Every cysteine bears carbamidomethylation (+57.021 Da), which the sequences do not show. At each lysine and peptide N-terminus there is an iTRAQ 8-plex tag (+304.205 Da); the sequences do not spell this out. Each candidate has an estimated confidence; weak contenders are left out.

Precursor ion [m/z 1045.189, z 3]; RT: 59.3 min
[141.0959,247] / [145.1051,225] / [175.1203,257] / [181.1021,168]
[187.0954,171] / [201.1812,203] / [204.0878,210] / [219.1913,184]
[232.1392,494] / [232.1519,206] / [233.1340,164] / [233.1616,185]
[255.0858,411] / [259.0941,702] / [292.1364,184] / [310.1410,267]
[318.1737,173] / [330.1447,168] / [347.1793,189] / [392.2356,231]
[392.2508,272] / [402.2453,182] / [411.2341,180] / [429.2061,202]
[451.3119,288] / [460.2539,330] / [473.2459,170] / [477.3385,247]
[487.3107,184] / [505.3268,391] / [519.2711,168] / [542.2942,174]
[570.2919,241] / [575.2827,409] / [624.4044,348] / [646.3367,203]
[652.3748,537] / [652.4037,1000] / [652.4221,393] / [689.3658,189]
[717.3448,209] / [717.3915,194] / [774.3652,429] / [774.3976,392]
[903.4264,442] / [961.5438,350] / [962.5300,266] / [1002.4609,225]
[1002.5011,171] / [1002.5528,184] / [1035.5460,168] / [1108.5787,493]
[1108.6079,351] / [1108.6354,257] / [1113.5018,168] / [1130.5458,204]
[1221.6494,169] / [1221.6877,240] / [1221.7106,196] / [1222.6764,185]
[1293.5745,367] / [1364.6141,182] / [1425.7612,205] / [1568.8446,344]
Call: SLFPPDFLFGVGTSAYQVEGAADIDGR
Estimated confidence: high
PTMs: only the fixed ones
Elemental formula: C136[13C]7H213N34[15N]O44
Backbone bonds with an ion: 20 of 26
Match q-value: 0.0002
Order not shown by the fragments: P4-D6, F9-G10, V11-S14
Annotated peaks: 175.12 y_1 | 232.14 y_2 | 292.14 internal-YQ | 310.14 internal-PPD | 330.14 y_3-NH3 | 347.18 y_3 | 392.25 b_1 | 460.25 y_4 | 473.25 internal-PDFL | 477.34 a_2 | 487.31 b_2-H2O | 505.33 b_2 | 570.29 internal-PPDFL | 575.28 y_5 | 624.40 a_3 | 646.34 y_6 | 652.40 b_3 | 717.34 y_7 | 774.37 y_8 | 903.43 y_9 | 961.54 b_6 | 1002.50 y_10 | 1108.61 b_7 | 1113.50 y_11-NH3 | 1130.55 y_11 | 1221.69 b_8 | 1222.68 b_8 isotope | 1293.57 y_12 | 1364.61 y_13 | 1425.76 b_10

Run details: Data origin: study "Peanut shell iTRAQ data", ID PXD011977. Sampled organism(s): Arachis hypogaea. Recorded for this sample: run type: fraction series; material: shell; extract: high-pH reversed-phase peptide fraction; itraq channels: mixed treatment conditions. Peptides were produced with trypsin as the protease. The instrument was TripleTOF 5600.